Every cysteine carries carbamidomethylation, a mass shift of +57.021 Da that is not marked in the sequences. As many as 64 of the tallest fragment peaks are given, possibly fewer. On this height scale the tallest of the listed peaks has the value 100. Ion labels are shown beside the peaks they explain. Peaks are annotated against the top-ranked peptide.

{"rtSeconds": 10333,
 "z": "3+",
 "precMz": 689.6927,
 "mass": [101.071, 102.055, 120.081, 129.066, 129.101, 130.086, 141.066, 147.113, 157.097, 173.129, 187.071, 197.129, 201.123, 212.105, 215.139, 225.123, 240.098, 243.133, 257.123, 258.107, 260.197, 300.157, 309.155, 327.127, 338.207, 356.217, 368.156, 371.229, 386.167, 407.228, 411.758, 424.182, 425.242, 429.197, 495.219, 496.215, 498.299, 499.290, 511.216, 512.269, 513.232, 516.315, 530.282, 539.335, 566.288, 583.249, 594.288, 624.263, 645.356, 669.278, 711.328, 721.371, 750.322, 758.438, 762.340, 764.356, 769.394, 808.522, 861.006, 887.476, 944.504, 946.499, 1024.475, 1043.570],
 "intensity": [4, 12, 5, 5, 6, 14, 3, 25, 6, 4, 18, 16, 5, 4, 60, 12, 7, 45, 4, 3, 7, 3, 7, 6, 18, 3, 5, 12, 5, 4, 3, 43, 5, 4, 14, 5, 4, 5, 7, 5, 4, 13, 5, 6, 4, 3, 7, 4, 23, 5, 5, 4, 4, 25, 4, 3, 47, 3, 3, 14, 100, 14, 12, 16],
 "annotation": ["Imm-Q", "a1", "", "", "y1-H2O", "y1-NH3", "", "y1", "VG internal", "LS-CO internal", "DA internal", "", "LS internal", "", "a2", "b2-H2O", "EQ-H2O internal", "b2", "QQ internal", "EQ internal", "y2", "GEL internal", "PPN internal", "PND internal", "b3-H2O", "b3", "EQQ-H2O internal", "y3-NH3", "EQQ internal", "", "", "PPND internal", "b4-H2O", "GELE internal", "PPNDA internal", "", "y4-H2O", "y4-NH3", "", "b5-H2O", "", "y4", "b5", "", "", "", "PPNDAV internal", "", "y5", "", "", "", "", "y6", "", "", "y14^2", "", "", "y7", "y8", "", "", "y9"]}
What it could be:
#1 EILSSPPNDAVGELEQQLK (confident, 99%)
Mods: none; Theoretical neutral mass: 2066.0532 Da; Mass error: +1.5 ppm; Cleavages seen: 11 of 18; Protein's organism: Homo sapiens; Measured neutral mass: 2066.056 Da; Residues whose order the peaks leave open: E1-I2, P6-A10

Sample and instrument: Origin (species): Homo sapiens. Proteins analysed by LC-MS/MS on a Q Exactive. Experimental condition: method: Q Exactive, LC-MS/MS. Protease for the digest: trypsin. Fragmentation type: HCD.